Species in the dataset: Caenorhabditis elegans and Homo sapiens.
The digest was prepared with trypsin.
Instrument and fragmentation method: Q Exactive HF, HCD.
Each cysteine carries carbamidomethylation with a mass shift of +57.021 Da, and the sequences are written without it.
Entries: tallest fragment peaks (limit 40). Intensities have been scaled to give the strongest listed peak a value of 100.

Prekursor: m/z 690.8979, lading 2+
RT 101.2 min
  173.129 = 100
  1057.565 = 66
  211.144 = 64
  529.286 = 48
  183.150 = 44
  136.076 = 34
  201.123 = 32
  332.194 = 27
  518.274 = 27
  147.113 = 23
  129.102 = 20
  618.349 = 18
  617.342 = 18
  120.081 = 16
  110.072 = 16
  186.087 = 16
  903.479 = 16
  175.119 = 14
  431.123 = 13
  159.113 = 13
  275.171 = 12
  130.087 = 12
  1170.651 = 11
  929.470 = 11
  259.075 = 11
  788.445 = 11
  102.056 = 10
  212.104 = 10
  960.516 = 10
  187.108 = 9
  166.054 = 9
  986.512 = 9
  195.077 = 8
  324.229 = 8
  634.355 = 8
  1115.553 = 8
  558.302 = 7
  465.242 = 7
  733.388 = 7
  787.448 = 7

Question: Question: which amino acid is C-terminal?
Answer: K, that is, lysine.

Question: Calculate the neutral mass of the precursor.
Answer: From (m/z − 1.00728) × 2 we get 1379.781 Da.

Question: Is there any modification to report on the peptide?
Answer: No, there is none to report.

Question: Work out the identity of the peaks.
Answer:
| m/z | ion |
|---|---|
| 147.113 | y1 +K |
| 733.388 | y6 |
| 960.516 | y8 +NL |
| 1057.565 | y9 +P |
| 529.286 | y9++ |
| 1170.651 | y10 +L |
| 634.355 | y11++ +P |
| 211.144 | b2 +LP |
| 324.229 | b3 +L |
| 129.102 | y1-H2O |
| 130.087 | y1-NH3 |
| 183.150 | a2 |

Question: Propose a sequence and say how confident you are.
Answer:
- LPLPNLDDTVRK (almost certain)
Another precursor seems to contribute: SIEM(ox)DGLVWGGAK/2 at m/z 689.84, with b2 201.123, y3 275.171, y4 332.194, y5 518.274, y6 617.342, y8 787.448